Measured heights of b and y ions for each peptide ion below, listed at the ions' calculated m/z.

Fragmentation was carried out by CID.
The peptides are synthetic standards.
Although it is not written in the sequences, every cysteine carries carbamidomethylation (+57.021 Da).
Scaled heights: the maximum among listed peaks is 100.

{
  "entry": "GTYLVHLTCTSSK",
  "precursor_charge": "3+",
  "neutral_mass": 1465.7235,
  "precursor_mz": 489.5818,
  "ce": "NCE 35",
  "mass": [147.113,159.076,161.092,234.145,291.631,321.177,322.140,336.179,342.155,392.721,398.697,422.225,435.224,443.245,467.227,516.761,523.260,534.292,573.303,573.784,582.255,654.834,671.351,683.303,705.358,784.435,796.387,933.446,1032.514,1045.514],
  "i": [1,3,1,1,1,1,2,1,1,1,1,1,4,2,5,14,1,2,20,20,2,100,1,1,1,1,1,1,1,1],
  "annotation": ["y1","b2","y3++","y2","y5++","y3","b3","b6++","y6++","b7++","y7++","y4","b4","b8++","y8++","y9++","b9++","b5","y10++","b10++","y5","y11++","b6","y6","y12++","b7","y7","y8","y9","b9"]
}

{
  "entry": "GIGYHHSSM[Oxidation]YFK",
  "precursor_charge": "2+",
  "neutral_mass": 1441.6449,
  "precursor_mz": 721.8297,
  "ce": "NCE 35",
  "mass": [228.134,294.181,333.161,376.677,389.676,391.198,420.193,457.245,458.205,493.711,526.735,528.257,575.243,608.266,636.777,648.777,665.315,691.312,693.319,752.347,778.344,839.379,915.403,986.415,1052.462,1149.478,1215.525,1272.547,1296.547],
  "i": [2,10,1,1,6,5,2,12,9,8,45,60,34,25,83,62,43,63,8,11,52,7,100,9,52,32,3,8,25],
  "annotation": ["b3","y2","b6++","b7++","y6++","b4","b8++","y3","y7++","b9++","y8++","b5","b10++","y9++","y10++","b11++","b6","y5","y11++","b7","y6","b8","y7","b9","y8","b10","y9","y10","b11"]
}

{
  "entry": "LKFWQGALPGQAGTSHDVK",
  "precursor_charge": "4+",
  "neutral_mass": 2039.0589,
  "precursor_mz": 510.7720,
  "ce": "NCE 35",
  "mass": [147.113,166.761,181.108,195.131,229.454,242.186,246.181,248.461,249.637,272.140,288.171,293.153,314.826,343.677,352.200,361.208,366.184,372.188,380.711,389.255,403.879,407.706,416.229,427.558,446.565,471.736,472.771,489.251,498.267,500.246,521.298,548.773,551.278,560.627,575.334,585.299,598.969,605.315,631.992,640.833,649.356,669.344,686.347,703.393,733.373,743.368,760.414,814.405,826.413,831.451,840.436,897.950,942.464,944.535,947.484,999.485,1096.538,1098.609],
  "i": [1,1,1,1,1,2,5,1,1,1,1,1,1,4,5,1,23,1,1,1,4,2,5,1,1,1,15,2,1,2,1,100,1,1,1,1,7,6,1,3,1,18,1,3,1,1,1,1,1,5,1,1,1,4,1,1,1,1],
  "annotation": ["y1","y4+++","y3++","b3++","y6+++","b2","y2","y7+++","y4++","y8+++","b4++","y5++","y9+++","y6++","b5++","y3","y11+++","y7++","b6++","b3","y12+++","y8++","b7++","y13+++","y14+++","y9++","b8++","y15+++","y4","y10++","b9++","y11++","y16+++","b16+++","b4","y5","b17+++","y12++","b18+++","y13++","b12++","y14++","y6","b5","y15++","y7","b6","y8","y16++","b7","b16++","b17++","y9","b8","b18++","y10","y11","b10"]
}